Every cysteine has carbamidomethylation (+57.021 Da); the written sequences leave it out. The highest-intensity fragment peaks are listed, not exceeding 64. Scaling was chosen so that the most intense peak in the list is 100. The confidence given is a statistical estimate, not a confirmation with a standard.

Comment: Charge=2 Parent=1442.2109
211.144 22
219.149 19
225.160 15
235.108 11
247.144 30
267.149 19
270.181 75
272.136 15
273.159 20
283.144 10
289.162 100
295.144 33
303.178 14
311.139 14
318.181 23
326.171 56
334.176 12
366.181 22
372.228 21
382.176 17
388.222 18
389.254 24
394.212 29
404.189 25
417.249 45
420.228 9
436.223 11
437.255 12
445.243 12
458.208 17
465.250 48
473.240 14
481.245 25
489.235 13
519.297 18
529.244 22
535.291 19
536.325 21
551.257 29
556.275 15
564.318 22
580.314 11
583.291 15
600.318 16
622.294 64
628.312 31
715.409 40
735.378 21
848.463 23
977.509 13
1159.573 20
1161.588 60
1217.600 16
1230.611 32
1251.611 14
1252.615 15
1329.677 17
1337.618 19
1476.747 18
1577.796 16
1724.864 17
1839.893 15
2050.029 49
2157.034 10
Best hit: AVVFFYP[+15.9949]LDFTFVCPSELIAFDNR
Estimated confidence: 0.45
Runners-up: AVVFFYPLDFTFVCP[+15.9949]SELIAFDNR (confidence 0.20)
The peaks do not settle the modification site.
Precursor neutral mass: 2882.407 Da
Peaks accounted for under the best match:
mz,ion
289.162,y2
270.181,b3
622.294,y5
1161.588,y10
417.249,b4
394.212,internal VFF
551.257,y4
404.189,y3
389.254,a4
848.463,y7
564.318,b5
735.378,y6
536.325,a5
458.208,internal FFY
272.136,y2-NH3
489.235,internal P[+15.9949]LDF
977.509,y8
2157.034,y18

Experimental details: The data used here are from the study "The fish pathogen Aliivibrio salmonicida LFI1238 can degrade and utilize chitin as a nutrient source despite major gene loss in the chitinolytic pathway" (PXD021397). The sample was sourced from Aliivibrio salmonicida LFI1238. Sample conditions: strain: LFI1238; medium: minimal medium with 1% beta-chitin as sole carbon source; time: mid-exponential phase. The digestion used trypsin. Setup: Q Exactive, HCD.